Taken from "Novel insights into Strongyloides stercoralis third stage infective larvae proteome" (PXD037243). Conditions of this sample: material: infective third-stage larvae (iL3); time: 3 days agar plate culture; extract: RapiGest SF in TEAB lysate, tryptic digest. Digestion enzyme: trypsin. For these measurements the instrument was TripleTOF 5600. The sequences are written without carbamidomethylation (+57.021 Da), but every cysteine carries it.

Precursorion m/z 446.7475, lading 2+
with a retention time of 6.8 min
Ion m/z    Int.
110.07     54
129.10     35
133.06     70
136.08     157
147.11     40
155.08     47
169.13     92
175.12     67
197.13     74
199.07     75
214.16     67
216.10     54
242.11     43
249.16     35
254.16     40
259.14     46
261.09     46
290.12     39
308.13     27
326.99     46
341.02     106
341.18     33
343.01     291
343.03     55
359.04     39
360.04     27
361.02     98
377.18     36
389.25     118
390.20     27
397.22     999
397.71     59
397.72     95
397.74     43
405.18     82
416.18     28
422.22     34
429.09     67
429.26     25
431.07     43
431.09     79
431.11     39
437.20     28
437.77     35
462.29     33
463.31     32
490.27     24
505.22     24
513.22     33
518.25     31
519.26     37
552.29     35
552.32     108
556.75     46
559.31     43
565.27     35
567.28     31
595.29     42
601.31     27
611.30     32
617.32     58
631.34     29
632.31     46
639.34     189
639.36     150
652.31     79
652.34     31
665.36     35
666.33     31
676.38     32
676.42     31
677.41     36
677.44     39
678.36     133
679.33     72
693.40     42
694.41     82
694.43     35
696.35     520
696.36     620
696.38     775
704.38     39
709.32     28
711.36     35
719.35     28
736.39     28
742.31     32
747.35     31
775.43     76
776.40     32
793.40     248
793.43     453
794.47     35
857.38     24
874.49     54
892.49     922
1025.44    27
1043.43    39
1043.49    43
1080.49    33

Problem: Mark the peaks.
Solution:
175.12  y(1)+ +R
389.25  y(3)+ +IT
552.32  y(4)+ +Y
639.34  y(5)+ +S
696.36  y(6)+ +G
793.43  y(7)+ +P
397.22  y(7)++
197.13  b(2)+ +VP
341.18  b(4)+ +GS
617.32  b(6)+ +YI
259.14  y(2)-NH3+
678.36  y(6)-H2O+
679.33  y(6)-NH3+
776.40  y(7)-NH3+
169.13  a(2)+
892.49  precursor+
242.11  PGS internal
136.08  Imm-Y

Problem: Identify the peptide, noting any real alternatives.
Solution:
* VPGSYITR - 0.99

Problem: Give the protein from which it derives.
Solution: Uncharacterized protein (A0AAF5D1I7), residues 335 to 342; number of other genes with the same peptide: 2.

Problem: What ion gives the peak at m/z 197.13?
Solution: The peak at m/z 197.13 comes from b(2)+, that is, the first 2 residues (VP), charge 1+.

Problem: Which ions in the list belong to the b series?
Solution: b2, b4 and b6.

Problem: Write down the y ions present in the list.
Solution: y1, y3, y4, y5, y6 and y7.